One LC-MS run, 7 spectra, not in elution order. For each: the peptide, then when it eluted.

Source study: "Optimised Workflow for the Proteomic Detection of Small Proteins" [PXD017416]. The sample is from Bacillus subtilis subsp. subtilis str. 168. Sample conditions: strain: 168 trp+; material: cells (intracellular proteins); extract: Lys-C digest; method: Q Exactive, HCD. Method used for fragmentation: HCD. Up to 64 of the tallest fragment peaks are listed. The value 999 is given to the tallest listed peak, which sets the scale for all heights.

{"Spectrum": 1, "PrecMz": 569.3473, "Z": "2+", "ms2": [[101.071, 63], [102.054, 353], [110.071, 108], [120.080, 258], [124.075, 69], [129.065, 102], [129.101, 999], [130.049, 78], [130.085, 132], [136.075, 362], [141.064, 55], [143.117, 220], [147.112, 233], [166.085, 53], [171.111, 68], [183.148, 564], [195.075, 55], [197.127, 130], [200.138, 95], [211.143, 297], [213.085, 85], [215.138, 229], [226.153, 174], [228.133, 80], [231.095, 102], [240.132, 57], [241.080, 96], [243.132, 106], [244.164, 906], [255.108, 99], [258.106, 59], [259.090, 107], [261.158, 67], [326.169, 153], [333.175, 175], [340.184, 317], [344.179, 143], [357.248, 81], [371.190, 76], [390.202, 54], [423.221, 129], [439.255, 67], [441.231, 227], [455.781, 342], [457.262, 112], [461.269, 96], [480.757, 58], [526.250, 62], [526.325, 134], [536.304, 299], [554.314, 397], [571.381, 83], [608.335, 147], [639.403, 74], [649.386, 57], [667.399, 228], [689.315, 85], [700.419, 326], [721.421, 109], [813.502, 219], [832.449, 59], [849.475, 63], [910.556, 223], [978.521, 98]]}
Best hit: GGIPLETLIPK
Certainty: secure, 99%
Runners-up: none
Peak labels: Imm-E 102.054; y1-H2O 129.101; y1-NH3 130.085; y1 147.112; a3 200.138; y2-H2O 226.153; b3 228.133; y2 244.164; int LET-H2O 326.169; int PLE 340.184; int LET 344.179; y3 357.248; int PLET 441.231; y8++ 455.781; int LETL 457.262; int PLETL 554.314; y5 571.381; int PLETLI 667.399; y6 700.419; y7 813.502; y8 910.556
Elution time: 109.2 minutes

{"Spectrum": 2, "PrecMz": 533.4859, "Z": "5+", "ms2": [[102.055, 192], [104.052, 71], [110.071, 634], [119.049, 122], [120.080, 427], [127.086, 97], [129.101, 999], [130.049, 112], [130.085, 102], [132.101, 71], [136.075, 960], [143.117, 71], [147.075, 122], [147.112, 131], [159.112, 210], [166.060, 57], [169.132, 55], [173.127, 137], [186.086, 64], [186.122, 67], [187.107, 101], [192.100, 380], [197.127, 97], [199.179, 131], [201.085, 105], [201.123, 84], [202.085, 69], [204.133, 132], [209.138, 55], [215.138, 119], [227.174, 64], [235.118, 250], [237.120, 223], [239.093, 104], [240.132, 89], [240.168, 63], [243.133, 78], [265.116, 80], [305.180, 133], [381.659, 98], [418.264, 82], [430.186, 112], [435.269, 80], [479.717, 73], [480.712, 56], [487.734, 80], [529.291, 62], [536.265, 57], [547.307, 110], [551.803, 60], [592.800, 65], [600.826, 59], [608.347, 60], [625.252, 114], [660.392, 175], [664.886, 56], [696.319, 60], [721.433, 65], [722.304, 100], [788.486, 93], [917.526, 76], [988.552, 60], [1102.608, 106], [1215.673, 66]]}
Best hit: YTPHVDTGDHVIIINAEKIELTGK
Certainty: secure, 99%
Runners-up: none
Peak labels: Imm-E 102.055; Imm-H 110.071; y1-H2O 129.101; y1-NH3 130.085; Imm-Y 136.075; y1 147.112; int NA 186.086; y2-H2O 186.122; y2-NH3 187.107; int LT-H2O 197.127; int II-CO 199.179; int AE 201.085; y4-NH3++ 201.123; y2 204.133; int LT 215.138; int II 227.174; int PH 235.118; a2 237.120; int IE 243.133; b2 265.116; y3 305.180; y4 418.264; y5-H2O 529.291; y5 547.307; y10++ 551.803; y11++ 608.347; y6 660.392; y12++ 664.886; y13++ 721.433; y7 788.486; y8 917.526; y9 988.552; y10 1102.608; y11 1215.673
Elution time: 89.2 minutes

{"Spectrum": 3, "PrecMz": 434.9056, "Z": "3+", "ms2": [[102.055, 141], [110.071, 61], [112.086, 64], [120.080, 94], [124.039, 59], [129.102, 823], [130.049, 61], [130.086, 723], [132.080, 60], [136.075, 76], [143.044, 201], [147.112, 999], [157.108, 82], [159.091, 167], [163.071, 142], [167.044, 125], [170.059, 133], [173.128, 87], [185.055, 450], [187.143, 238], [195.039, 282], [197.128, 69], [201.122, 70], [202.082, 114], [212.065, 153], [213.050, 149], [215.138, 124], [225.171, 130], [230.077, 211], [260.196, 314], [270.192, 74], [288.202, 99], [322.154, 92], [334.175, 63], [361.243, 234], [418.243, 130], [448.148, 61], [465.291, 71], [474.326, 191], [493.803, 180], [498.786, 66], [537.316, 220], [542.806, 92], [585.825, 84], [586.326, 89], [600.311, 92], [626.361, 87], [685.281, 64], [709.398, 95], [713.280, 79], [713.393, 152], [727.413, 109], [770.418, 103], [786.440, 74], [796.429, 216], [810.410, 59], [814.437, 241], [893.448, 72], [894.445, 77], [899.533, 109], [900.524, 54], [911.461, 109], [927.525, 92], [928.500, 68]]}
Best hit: DNSGAREVLTIK
Certainty: secure, 99%
Runners-up: none
Peak labels: Imm-E 102.055; Imm-R-NH3 112.086; y1-H2O 129.102; y1-NH3 130.086; y1 147.112; a2 202.082; b2-H2O 212.065; b2-NH3 213.050; b2 230.077; y2 260.196; y3 361.243; y8++ 465.291; y4 474.326; y9++ 493.803; y10++ 537.316; y11-NH3++ 585.825; y11-NH3++ M+1 586.326; b7-NH3 713.280
Elution time: 55.2 minutes

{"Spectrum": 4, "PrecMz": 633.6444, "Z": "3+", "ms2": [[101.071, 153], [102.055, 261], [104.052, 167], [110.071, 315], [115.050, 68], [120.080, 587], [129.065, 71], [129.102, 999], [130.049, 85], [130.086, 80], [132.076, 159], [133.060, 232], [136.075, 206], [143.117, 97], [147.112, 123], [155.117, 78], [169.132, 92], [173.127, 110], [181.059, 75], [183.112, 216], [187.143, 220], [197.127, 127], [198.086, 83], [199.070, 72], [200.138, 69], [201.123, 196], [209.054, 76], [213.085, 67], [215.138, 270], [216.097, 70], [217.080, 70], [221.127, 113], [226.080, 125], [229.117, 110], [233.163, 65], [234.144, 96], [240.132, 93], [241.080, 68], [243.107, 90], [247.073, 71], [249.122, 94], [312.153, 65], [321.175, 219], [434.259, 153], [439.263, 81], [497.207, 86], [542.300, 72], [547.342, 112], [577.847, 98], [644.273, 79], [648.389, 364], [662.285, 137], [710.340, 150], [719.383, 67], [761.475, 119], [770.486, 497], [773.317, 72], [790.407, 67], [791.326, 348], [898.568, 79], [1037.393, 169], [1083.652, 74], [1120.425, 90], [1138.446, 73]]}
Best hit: EDRNFEMDTLTLLSSK
Certainty: secure, 99%
Runners-up: none
Peak labels: a1 102.055; Imm-M 104.052; Imm-F 120.080; y1-H2O 129.102; y1-NH3 130.086; y1 147.112; a2 217.080; y2 234.144; y3 321.175; y4 434.259; b4-H2O 497.207; y5 547.342; b5-H2O 644.273; y6 648.389; b5 662.285; y7 761.475; b6-H2O 773.317; b6 791.326; b8 1037.393; b9-H2O 1120.425; b9 1138.446
Elution time: 120.1 minutes

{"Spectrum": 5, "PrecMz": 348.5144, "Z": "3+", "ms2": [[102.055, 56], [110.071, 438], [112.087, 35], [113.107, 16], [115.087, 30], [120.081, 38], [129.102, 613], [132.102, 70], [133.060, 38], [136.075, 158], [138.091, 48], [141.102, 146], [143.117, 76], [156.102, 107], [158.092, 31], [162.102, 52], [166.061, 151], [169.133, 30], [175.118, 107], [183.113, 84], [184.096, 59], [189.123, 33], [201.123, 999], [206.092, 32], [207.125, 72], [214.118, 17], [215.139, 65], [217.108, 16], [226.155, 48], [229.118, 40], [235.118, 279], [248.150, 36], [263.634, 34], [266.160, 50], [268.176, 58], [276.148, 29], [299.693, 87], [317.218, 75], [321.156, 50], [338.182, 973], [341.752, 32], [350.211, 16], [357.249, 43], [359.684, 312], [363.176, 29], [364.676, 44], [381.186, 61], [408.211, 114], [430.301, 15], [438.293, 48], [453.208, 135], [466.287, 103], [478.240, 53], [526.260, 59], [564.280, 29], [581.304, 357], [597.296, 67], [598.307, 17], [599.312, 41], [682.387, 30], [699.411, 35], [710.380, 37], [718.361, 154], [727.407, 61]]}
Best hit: DLPHKDYR
Certainty: secure, 99%
Runners-up: none
Peak labels: Imm-H 110.071; Imm-R-NH3 112.087; Imm-Y 136.075; y1-NH3 158.092; y1 175.118; a2 201.123; int PH-CO 207.125; b2 229.118; int PH 235.118; int HK 266.160; y2-NH3 321.156; y2 338.182; y5++ 359.684; int HKD 381.186; y6++ 408.211; y3 453.208; int PHKD 478.240; y4-NH3 564.280; y4 581.304; y5 718.361
Elution time: 20.2 minutes

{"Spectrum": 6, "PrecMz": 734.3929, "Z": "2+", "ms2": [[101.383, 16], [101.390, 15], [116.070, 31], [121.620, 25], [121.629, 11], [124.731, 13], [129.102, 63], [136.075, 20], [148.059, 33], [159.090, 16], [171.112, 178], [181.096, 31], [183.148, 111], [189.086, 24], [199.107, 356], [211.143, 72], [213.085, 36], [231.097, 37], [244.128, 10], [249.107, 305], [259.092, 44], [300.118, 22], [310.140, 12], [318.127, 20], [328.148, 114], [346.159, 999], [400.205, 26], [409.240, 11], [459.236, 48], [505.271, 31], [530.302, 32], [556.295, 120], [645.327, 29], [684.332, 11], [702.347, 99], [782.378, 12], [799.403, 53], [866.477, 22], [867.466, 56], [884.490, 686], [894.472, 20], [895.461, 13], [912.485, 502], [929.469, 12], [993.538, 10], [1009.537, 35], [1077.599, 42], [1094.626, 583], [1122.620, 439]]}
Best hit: RSGASVSGPIPLPTE
Certainty: secure, 98%
Runners-up: none
Peak labels: y1 148.059; int PT-CO 171.112; int PT-H2O 181.096; int PI-CO 183.148; int PT 199.107; int PI 211.143; y2-H2O 231.097; int VSG 244.128; y2 249.107; y3-H2O 328.148; y3 346.159; b9++ 400.205; int PLPT 409.240; b11++ 505.271; y5 556.295; b7 645.327; b8-H2O 684.332; b8 702.347; b9-NH3 782.378; b9 799.403; a10 884.490; b10-H2O 894.472; b10-NH3 895.461; b10 912.485; b11 1009.537; a12 1094.626; b12 1122.620
Elution time: 80.4 minutes

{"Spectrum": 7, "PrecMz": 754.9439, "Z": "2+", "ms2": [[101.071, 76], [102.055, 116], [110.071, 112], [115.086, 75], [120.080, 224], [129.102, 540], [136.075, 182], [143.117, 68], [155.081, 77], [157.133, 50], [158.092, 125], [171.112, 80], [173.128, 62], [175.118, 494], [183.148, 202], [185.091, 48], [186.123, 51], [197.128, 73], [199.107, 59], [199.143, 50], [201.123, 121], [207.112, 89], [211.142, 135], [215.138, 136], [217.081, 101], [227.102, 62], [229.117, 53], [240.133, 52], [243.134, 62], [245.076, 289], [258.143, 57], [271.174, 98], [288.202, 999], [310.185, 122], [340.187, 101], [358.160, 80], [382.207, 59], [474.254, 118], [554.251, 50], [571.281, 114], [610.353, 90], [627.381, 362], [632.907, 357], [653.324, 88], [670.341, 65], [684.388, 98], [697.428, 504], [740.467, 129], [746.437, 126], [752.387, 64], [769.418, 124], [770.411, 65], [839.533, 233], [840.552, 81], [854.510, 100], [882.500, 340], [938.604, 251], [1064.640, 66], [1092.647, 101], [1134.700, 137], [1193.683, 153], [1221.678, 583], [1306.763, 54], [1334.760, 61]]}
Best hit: DELGRVVIPIELR
Certainty: secure, 99%
Runners-up: none
Peak labels: Imm-E 102.055; int LG-CO 143.117; y1-NH3 158.092; int LG 171.112; y1 175.118; int IP-CO 183.148; int VV 199.143; int IP 211.142; int EL-CO 215.138; a2 217.081; int EL 243.134; b2 245.076; y2-NH3 271.174; y2 288.202; int PIE 340.187; b3 358.160; b5-NH3 554.251; b5 571.281; y5-NH3 610.353; y5 627.381; y11++ 632.907; b6-NH3 653.324; y12++ 697.428; y6 740.467; b7-NH3 752.387; b7 769.418; y7 839.533; a8 854.510; b8 882.500; y8 938.604; a10 1064.640; b10 1092.647; y10-NH3 1134.700; a11 1193.683; b11 1221.678; a12 1306.763; b12 1334.760
Elution time: 109.7 minutes